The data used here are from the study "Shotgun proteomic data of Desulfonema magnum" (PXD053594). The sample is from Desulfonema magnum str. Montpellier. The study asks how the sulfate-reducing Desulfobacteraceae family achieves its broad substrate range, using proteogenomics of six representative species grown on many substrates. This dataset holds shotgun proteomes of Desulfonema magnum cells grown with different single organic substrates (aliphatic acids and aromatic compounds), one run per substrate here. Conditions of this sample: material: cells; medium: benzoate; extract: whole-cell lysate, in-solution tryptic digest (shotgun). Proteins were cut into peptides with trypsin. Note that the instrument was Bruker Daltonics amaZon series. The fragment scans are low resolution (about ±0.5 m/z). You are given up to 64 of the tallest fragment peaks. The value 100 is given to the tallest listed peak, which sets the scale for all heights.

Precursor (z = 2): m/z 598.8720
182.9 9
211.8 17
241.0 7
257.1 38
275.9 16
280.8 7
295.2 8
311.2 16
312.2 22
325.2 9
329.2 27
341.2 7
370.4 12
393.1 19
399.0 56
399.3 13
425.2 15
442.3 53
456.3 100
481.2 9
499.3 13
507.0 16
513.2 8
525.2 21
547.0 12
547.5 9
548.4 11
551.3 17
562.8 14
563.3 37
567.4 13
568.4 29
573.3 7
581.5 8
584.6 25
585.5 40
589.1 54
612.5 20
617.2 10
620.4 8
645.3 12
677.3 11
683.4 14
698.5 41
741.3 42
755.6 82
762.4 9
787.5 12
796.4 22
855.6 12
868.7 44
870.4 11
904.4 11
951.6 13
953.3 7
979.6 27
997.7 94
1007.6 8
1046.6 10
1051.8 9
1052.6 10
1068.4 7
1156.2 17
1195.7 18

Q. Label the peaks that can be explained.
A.
311.2 b3-H2O
312.2 b3-NH3
329.2 b3
425.2 b4-NH3
442.3 b4
456.3 y4
481.2 b5-H2O
499.3 b5
563.3 y10^2
567.4 y5-H2O
568.4 y5-NH3
585.5 y5
612.5 b6
698.5 y6
741.3 b7
755.6 y7
868.7 y8
951.6 b9
979.6 y9-H2O
997.7 y9

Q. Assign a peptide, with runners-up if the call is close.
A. {"AKELGLEPIVK": "99%"}